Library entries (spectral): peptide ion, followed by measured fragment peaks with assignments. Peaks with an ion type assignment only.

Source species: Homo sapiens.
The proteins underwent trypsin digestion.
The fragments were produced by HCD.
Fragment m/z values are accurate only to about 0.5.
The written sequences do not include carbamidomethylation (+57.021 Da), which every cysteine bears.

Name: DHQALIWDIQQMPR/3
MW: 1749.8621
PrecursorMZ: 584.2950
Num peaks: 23
235.1 181 b2-H2O
253.2 257 b2
272.2 478 y2
381.2 382 b3
382.2 95 b3 isotope
403.2 250 y3
452.2 582 b4
453.4 176 b4 isotope
531.3 588 y4
532.2 240 y4 isotope
537.2 156 y8^2+ or a5
565.3 826 b5
566.3 309 b5 isotope
642.3 115 y5-NH3
650.5 121 y10^2+
659.4 999 y5
660.4 329 y5 isotope
678.3 471 b6
772.5 391 y6
773.5 145 y6 isotope
864.4 136 b7
887.4 231 y7
979.5 247 b8
Reliability: 0.99